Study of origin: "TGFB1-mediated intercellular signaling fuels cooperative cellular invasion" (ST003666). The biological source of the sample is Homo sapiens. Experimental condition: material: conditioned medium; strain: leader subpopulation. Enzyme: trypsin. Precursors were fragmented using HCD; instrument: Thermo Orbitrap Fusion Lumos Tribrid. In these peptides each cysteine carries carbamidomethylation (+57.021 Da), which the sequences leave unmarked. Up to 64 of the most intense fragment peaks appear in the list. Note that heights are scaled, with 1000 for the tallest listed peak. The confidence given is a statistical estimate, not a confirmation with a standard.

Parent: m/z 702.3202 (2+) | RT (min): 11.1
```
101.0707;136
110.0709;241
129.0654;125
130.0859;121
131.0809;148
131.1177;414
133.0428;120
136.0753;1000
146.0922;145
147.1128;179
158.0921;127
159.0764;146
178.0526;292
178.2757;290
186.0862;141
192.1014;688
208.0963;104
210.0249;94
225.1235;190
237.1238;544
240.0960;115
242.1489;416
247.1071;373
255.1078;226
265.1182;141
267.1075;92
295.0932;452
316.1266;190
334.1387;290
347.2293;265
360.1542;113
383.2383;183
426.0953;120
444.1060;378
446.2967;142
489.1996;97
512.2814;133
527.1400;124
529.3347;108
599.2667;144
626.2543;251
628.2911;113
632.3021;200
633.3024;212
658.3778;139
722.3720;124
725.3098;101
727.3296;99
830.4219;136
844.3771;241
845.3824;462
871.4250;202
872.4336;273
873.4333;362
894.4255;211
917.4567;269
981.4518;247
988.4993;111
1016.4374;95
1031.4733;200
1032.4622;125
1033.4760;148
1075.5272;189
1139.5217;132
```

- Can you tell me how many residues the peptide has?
  The peptide is 13 residues long.

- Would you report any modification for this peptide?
  Yes, the peptide is modified: oxidation on M9.

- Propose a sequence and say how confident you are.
  1) YTSASGDEM(ox)VSLK (0.99)

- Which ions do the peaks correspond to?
  y1-NH3	130.09
Y immonium	136.08
y1	147.11
a2	237.12
b2-H2O	247.11
b2	265.12
b3-H2O	334.14
y3	347.23
y4	446.30
y5-CH4SO	529.33
y6-CH4SO	658.38
y6	722.37
y8-CH4SO	830.42
y8	894.43
y9-CH4SO	917.46
y9	981.45
y10-CH4SO	988.50
y11-CH4SO	1075.53
y11	1139.52

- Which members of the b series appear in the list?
  b2.

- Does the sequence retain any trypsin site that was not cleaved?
  No site was missed.

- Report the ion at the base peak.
  m/z 136.0753 corresponds to Y immonium, i.e. the immonium ion of tyrosine.

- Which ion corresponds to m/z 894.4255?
  You are looking at y8 at m/z 894.4255, which corresponds to the last 8 residues (GDEMVSLK), charge 1+.